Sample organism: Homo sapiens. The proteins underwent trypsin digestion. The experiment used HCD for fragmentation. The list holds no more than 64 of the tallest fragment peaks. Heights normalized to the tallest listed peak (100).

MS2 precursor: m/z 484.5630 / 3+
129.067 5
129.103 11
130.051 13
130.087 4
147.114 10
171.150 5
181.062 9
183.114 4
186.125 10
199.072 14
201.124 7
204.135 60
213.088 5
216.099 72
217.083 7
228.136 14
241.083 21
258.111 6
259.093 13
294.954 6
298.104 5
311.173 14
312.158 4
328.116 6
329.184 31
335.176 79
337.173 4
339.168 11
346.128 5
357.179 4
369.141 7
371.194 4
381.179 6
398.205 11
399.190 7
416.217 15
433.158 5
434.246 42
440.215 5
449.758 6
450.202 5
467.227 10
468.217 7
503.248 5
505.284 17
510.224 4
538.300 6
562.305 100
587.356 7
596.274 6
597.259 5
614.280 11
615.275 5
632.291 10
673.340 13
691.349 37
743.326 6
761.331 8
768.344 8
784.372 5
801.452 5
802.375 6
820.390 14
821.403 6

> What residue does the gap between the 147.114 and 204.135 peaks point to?
The gap is 57.021, which matches glycine (G), residue mass 57.021.

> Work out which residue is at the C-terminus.
It is lysine (K).

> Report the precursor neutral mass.
1450.667 Da, found by subtracting 1.00728 from the m/z and multiplying the difference by 3.

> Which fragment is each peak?
129.07 -> internal GA, 129.10 -> y1-H2O, 130.09 -> y1-NH3, 147.11 -> y1, 183.11 -> internal LS-H2O, 186.13 -> y2-H2O, 199.07 -> b2-NH3, 201.12 -> internal LS, 204.14 -> y2, 216.10 -> b2, 217.08 -> internal SE, 228.14 -> internal GAV, 241.08 -> internal EE-H2O, 258.11 -> internal EGA, 259.09 -> internal EE, 311.17 -> b3-H2O, 312.16 -> b3-NH3, 328.12 -> internal SEE-H2O, 329.18 -> b3, 335.18 -> y3, 337.17 -> y7-H2O^2, 346.13 -> internal SEE, 357.18 -> internal EGAV, 398.21 -> b4-H2O, 399.19 -> b4-NH3, 416.22 -> b4, 433.16 -> internal SSEE, 434.25 -> y4, 503.25 -> b5, 505.28 -> y5, 510.22 -> y10-NH3^2, 562.31 -> y6, 614.28 -> b6-H2O, 632.29 -> b6, 673.34 -> y7-H2O, 691.35 -> y7, 743.33 -> b7-H2O, 761.33 -> b7, 802.38 -> y8-H2O, 820.39 -> y8

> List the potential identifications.
SQLSSEEEGAVMGK
How sure: 0.99

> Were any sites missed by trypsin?
Missed cleavages: none.

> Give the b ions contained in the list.
b2, b3, b4, b5, b6 and b7.

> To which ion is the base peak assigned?
m/z 562.305 is y6: the last 6 residues (GAVMGK), charge 1+.